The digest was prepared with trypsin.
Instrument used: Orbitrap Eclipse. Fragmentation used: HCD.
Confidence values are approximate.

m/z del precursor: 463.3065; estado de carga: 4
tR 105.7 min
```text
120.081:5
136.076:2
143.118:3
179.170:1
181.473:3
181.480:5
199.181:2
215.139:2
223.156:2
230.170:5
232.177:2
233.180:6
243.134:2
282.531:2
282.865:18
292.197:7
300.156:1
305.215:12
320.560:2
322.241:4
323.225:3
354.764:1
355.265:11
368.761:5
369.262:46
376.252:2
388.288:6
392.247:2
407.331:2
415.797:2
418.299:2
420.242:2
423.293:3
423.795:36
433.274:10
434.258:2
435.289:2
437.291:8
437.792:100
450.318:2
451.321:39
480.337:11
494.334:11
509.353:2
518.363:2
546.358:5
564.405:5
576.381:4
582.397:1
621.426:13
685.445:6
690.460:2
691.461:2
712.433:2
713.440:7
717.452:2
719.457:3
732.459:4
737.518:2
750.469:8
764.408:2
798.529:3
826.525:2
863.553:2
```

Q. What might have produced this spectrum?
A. [TMTpro]-K[TMTpro]HIIEGLK[TMTpro], 99%

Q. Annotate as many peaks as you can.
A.
215.139: internal-IE-CO
243.134: internal-IE
292.197: b2+++
300.156: internal-IEG
305.215: whole tag
369.262: b1++
437.792: b2++
451.321: y1
494.334: b3++
564.405: y2
621.426: y3
732.459: y4-H2O
737.518: b1
750.469: y4
863.553: y5

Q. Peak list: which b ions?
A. b1, b2 and b3.

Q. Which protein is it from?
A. Voltage-gated potassium channel subunit beta-1 (KCNAB1, Q14722, Homo sapiens), residues 186 to 193 (other genes whose proteins hold it: 3).

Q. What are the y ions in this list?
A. y1, y2, y3, y4 and y5.

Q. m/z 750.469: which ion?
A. The peak at m/z 750.469 is assigned to y4, which represents the last 4 residues (EGLK), charge 1+.